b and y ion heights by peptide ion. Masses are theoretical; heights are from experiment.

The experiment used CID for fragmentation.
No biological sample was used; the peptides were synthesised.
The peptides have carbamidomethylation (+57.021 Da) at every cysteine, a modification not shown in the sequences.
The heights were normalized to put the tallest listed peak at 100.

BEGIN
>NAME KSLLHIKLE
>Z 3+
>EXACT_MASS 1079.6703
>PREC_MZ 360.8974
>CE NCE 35
m/z         I(rel) [%]  Ion
===================================
148.060     8           y_1
290.184     8           b_5++
320.195     12          y_5++
376.737     8           y_6++
389.239     8           y_3
433.279     12          y_7++
442.302     4           b_4
467.316     12          b_8++
476.795     100         y_8++
502.324     29          y_4
END

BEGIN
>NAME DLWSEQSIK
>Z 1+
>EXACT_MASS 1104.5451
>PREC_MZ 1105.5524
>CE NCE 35
m/z         I(rel) [%]  Ion
===================================
347.229     5           y_3
415.198     18          b_3
475.287     30          y_4
502.230     7           b_4
604.330     14          y_5
631.272     12          b_5
691.362     34          y_6
759.331     15          b_6
846.363     41          b_7
877.441     43          y_7
959.447     20          b_8
990.525     100         y_8
END

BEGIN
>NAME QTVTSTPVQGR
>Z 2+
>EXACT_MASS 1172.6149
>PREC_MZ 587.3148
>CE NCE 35
m/z         I(rel) [%]  Ion
===================================
175.119     1           y_1
230.114     9           b_2
232.140     6           y_2
329.182     5           b_3
360.199     8           y_3
423.227     4           y_8++
430.230     6           b_4
459.267     1           y_4
472.762     3           y_9++
517.262     4           b_5
523.285     2           y_10++
556.320     100         y_5
618.309     3           b_6
657.368     25          y_6
744.400     27          y_7
814.430     2           b_8
845.448     30          y_8
944.516     14          y_9
END

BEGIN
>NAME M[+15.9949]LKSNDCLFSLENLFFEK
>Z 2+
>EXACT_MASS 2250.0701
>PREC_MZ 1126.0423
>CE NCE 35
m/z         I(rel) [%]  Ion
===================================
389.222     5           b_3
423.224     25          y_3
570.292     35          y_4
590.297     10          b_5
683.376     10          y_5
705.324     40          b_6
784.858     10          b_13++
797.419     40          y_6
841.400     10          b_14++
865.354     25          b_7
914.934     20          b_15++
926.462     45          y_7
931.935     5           y_15++
978.438     20          b_8
988.468     15          b_16++
995.983     100         y_16++
1039.546    40          y_8
1052.990    30          b_17++
1212.539    10          b_10
1273.646    65          y_10
1325.623    20          b_11
1386.730    20          y_11
1454.665    25          b_12
1546.761    90          y_12
1568.708    15          b_13
1661.788    15          y_13
1681.792    20          b_14
1775.831    20          y_14
1828.861    10          b_15
1862.863    50          y_15
1975.929    5           b_16
END

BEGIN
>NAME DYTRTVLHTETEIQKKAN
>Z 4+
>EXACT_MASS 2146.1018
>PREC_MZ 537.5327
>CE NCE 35
m/z         I(rel) [%]  Ion
===================================
196.787     1           y_5+++
204.098     1           y_2
230.648     4           y_4++
234.482     1           y_6+++
268.627     2           b_4++
277.496     5           y_7+++
279.098     3           b_2
294.677     4           y_5++
311.178     1           y_8+++
319.151     2           b_5++
329.507     2           b_8+++
332.193     7           y_3
351.219     27          y_6++
354.193     1           y_9+++
363.189     1           b_9+++
368.685     5           b_6++
380.145     3           b_3
387.875     2           y_10+++
406.203     3           b_10+++
415.740     5           y_7++
425.227     9           b_7++
433.561     32          y_11+++
439.886     3           b_11+++
460.288     25          y_4
466.264     14          y_8++
471.256     14          y_12+++
482.900     5           b_12+++
493.756     63          b_8++
504.279     37          y_13+++
520.595     23          b_13+++
544.280     7           b_9++
563.281     6           b_14+++
581.309     63          y_10++
588.346     14          y_5
589.995     5           y_15+++
605.979     7           b_15+++
608.801     9           b_10++
623.678     25          y_16+++
637.294     10          b_5
648.678     13          b_16+++
649.839     24          y_11++
659.325     22          b_11++
672.357     30          b_17+++
701.430     6           y_6
706.381     21          y_12++
723.847     100         b_12++
736.362     21          b_6
755.915     3           y_13++
780.389     17          b_13++
806.439     1           y_14++
830.473     3           y_7
844.418     7           b_14++
849.446     35          b_7
908.465     4           b_15++
931.521     1           y_8
986.505     3           b_8
END

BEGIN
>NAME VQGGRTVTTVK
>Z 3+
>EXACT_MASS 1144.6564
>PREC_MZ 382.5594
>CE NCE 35
m/z         I(rel) [%]  Ion
===================================
228.134     10          b_2
349.701     2           b_7++
431.261     1           y_8++
448.277     1           y_4
450.749     2           b_9++
459.772     100         y_9++
523.801     34          y_10++
END

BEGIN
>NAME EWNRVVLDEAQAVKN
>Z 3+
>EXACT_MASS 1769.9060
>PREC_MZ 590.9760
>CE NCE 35
m/z         I(rel) [%]  Ion
===================================
261.156     19          y_2
360.224     5           y_3
392.709     1           b_6++
431.261     5           y_4
449.251     2           b_7++
494.259     2           y_9++
506.764     1           b_8++
559.320     6           y_5
571.285     4           b_9++
606.804     4           b_10++
630.357     4           y_6
670.833     5           b_11++
671.378     6           y_12++
706.352     22          b_12++
728.399     4           y_13++
755.886     100         b_13++
759.400     2           y_7
784.410     2           b_6
819.934     98          b_14++
821.439     35          y_14++
874.427     4           y_8
897.494     2           b_7
987.511     2           y_9
1510.765    4           b_13
END

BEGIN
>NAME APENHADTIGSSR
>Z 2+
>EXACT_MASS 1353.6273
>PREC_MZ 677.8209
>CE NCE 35
m/z         I(rel) [%]  Ion
===================================
262.151     5           y_2
298.140     3           b_3
349.183     7           y_3
406.204     37          y_4
412.183     10          b_4
418.680     3           b_8++
472.233     15          y_9++
475.222     2           b_9++
503.733     3           b_10++
519.289     13          y_5
529.255     52          y_10++
547.249     2           b_11++
549.242     38          b_5
590.765     3           b_12++
593.776     10          y_11++
620.279     92          b_6
642.302     90          y_12++
735.306     100         b_7
806.400     92          y_8
836.353     7           b_8
943.459     50          y_9
949.437     16          b_9
1006.459    3           b_10
1057.502    28          y_10
1093.491    5           b_11
1180.523    10          b_12
1186.545    13          y_11
END